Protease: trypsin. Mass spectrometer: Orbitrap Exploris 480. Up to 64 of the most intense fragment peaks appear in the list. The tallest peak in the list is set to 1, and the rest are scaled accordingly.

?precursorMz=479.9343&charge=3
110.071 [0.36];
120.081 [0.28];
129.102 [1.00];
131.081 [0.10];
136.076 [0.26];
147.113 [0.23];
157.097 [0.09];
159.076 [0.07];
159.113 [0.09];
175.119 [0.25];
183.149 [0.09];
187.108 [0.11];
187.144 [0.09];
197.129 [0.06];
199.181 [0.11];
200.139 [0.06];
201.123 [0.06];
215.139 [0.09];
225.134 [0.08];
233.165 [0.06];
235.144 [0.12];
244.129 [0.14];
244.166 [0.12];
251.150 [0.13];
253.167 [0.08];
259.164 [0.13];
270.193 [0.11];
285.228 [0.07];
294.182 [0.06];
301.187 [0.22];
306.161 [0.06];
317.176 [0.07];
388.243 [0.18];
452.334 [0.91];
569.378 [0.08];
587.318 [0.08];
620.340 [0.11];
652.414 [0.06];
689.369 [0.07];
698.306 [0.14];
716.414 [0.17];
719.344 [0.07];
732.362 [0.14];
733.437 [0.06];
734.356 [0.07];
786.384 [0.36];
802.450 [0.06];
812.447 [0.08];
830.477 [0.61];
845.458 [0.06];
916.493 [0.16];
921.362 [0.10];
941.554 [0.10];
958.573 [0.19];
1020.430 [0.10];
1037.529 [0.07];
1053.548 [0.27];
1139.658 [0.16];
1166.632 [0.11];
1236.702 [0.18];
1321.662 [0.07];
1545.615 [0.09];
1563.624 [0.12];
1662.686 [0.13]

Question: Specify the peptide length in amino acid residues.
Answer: Number of residues: 13.

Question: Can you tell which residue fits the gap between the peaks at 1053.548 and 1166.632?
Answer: The difference is 113.084, which corresponds to leucine or isoleucine (L/I), residue mass 113.084.

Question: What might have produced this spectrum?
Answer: GTLLHNIEMKPGK (99%)

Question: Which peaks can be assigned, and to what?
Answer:
129.10,y1-H2O
110.07,imm. H
1053.55,y9
147.11,y1
301.19,y3
916.49,y8
244.17,a3
1166.63,y10
187.11,y2-NH3
131.08,a2
689.37,y6
159.08,b2
802.45,y7

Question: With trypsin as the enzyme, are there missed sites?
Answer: It has none.